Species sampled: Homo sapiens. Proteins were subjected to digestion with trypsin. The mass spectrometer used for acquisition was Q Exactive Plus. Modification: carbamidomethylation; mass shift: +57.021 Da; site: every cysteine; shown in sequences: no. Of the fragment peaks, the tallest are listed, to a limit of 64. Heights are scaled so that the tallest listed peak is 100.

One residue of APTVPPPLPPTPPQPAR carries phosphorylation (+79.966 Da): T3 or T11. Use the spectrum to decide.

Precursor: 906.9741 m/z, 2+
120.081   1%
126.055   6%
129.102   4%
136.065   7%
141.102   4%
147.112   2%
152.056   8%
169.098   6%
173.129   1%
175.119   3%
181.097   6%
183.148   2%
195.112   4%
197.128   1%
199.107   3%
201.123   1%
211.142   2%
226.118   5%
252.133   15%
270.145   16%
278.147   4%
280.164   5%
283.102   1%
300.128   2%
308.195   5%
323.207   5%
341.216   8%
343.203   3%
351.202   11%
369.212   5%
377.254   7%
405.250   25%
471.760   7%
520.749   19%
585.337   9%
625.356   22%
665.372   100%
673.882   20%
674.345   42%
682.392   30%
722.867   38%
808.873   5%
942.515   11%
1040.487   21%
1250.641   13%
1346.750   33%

The signal assigned to y12 2+ at 674.345, y13 2+ at 722.867 and y9 at 1040.487 is compatible with T11 and not with T3. APTVPPPLPPT(+79.97)PPQPAR, with T11 as the site.

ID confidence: secure
Marked peaks: 665.372: y6; 674.345: y12 2+; 722.867: y13 2+; 1346.750: y13-H3PO4; 405.250: internal PPPL; 625.356: y12-H3PO4 2+; 1040.487: y9; 673.882: y13-H3PO4 2+; 520.749: y9 2+; 270.145: b3; 252.133: b3-H2O; 1250.641: y11; 942.515: y9-H3PO4; 351.202: b4-H2O; 341.216: a4; 471.760: y9-H3PO4 2+; 181.097: internal PT-H2O; 169.098: b2; 369.212: b4; 308.195: internal PPL; 226.118: internal PQ; 195.112: internal PP; 141.102: a2; 343.203: y3; 175.119: y1; 199.107: internal PT; 183.148: internal PL-CO; 211.142: internal PL; 197.128: internal VP; 173.129: internal TV-CO; 201.123: internal TV